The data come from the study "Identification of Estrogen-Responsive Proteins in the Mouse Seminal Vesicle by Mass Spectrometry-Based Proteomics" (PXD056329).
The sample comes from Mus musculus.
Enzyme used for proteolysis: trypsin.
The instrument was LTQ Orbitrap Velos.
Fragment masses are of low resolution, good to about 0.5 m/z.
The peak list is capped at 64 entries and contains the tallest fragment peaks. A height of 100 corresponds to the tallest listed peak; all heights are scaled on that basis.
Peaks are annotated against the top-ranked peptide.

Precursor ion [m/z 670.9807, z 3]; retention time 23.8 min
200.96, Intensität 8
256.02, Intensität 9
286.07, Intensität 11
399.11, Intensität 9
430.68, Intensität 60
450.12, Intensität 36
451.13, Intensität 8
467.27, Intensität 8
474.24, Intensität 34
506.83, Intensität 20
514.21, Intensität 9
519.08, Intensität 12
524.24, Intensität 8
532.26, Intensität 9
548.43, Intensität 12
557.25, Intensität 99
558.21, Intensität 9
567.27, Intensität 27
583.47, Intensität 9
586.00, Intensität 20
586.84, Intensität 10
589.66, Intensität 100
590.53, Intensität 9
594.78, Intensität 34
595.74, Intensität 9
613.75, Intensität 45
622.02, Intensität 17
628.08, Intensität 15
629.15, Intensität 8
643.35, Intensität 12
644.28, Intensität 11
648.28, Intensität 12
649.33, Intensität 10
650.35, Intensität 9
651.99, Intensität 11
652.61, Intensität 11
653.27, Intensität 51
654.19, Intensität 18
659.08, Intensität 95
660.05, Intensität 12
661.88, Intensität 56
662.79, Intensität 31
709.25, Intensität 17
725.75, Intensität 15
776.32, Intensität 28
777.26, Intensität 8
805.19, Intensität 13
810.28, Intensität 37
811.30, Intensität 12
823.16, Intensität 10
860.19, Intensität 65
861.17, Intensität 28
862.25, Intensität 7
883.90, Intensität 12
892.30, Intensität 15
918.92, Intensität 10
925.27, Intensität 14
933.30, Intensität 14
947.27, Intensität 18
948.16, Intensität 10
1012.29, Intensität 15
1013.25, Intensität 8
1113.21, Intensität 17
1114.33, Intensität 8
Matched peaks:
  589.66 y15 3+
  860.19 y7
  430.68 y7 2+
  594.78 y10 2+
  474.24 y8 2+
  861.17 y7 isotope
  776.32 y13 2+
  567.27 b10-H2O 2+
  947.27 y8
  628.08 y16 3+
  725.75 y12 2+
  883.90 y15 2+
  648.28 y5
  286.07 y2-H2O
  652.61 y11 2+
  948.16 y8 isotope
  918.92 b16 2+
  823.16 b7
  467.27 b8-H2O 2+
Peptide: EDSKTFDQLSPDESKER, 99%
Formula: C83H131N23O35 | Precursor mass error: +1.2 ppm | Matched intensity: 37% | Organism: Mus musculus | Measured neutral mass: 2009.920 Da | Order taken from the database: S3-K4, Q8-L9, P11-D12, E13-E16